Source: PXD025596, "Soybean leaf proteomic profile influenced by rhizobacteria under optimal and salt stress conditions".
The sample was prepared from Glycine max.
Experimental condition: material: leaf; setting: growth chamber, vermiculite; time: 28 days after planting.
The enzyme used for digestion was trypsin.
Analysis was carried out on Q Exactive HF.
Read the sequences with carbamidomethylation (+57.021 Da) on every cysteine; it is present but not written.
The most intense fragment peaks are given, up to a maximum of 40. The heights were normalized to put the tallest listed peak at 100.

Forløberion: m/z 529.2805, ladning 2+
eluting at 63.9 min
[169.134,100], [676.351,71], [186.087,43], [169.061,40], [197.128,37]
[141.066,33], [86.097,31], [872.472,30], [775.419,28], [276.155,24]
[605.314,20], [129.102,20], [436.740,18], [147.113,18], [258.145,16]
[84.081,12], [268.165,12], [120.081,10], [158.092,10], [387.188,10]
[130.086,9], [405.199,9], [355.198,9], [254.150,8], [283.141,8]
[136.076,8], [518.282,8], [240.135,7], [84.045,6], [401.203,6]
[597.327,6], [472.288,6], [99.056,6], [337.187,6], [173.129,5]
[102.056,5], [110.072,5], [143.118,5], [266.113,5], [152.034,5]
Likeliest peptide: ANPVASLEEK
Est. probability: 99%
Mods: none | Elemental formula: C45H76N12O17 | Explained intensity: 85% | Cleavages seen: 8 of 9 | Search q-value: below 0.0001 | From protein: RuBisCO-associated protein (P39657) | Organism: Glycine max | Residues the ladder does not order: A1-N2
Matched peaks: 169.134 internal-PV-CO, 676.351 y6, 186.087 b2, 169.061 b2-NH3, 197.128 internal-PV, 86.097 immonium L/I, 872.472 y8, 775.419 y7, 276.155 y2, 605.314 y5, 129.102 y1-H2O, 436.740 y8²⁺, 147.113 y1, 258.145 y2-H2O, 84.081 immonium K-NH3, 268.165 internal-PVA, 158.092 a2, 387.188 y3-H2O, 130.086 y1-NH3, 405.199 y3, 355.198 internal-PVAS, 283.141 b3, 518.282 y4, 84.045 immonium E-H2O, 401.203 internal-ASLE, 597.327 internal-PVASLE, 102.056 immonium E, 266.113 b3-NH3